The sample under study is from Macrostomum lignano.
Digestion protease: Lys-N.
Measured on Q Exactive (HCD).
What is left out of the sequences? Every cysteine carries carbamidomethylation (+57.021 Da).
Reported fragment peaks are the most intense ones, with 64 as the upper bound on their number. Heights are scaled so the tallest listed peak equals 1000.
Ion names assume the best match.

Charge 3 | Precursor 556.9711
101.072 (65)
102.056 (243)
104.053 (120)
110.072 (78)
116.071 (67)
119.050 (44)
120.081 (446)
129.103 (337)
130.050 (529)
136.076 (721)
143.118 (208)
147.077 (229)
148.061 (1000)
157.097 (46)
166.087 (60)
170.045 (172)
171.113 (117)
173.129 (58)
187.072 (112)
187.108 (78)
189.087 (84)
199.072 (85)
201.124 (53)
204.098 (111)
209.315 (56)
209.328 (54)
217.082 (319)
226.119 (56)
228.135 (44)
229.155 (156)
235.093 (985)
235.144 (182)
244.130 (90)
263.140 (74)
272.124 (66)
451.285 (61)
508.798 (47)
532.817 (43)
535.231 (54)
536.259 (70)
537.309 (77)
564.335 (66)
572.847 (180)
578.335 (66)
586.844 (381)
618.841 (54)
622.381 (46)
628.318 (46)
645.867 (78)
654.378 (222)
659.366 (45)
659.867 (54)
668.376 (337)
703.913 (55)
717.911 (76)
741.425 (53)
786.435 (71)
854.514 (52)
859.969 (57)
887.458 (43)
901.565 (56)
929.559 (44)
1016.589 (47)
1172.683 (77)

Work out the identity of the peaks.
148.061: y1, 235.093: y2, 244.130: b2, 901.565: b7, 451.285: b7²⁺, 1016.589: b8, 508.798: b8²⁺, 537.309: b9²⁺, 1172.683: b10, 586.844: b10²⁺, 668.376: b11²⁺, 717.911: b12²⁺, 130.050: y1-H2O, 217.082: y2-H2O, 226.119: b2-H2O, 578.335: b10-NH3²⁺, 659.366: b11-H2O²⁺, 659.867: b11-NH3²⁺, 129.103: internal GV-CO, 157.097: internal GV, 187.108: internal VS, 235.144: internal VY-CO, 263.140: internal VY, 272.124: internal DGV, 102.056: imm(E), 120.081: imm(F), 136.076: imm(Y)

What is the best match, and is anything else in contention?
KDIRKFLDGVYVSE [near certain]

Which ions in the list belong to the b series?
b2, b7, b8, b9, b10, b11 and b12.

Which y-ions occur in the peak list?
y1 and y2.

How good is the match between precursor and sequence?
From the calculated m/z, 556.9700, an error of +1.9 ppm follows.

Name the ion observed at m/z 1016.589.
m/z 1016.589: b8, the first 8 residues (KDIRKFLD), charge 1+.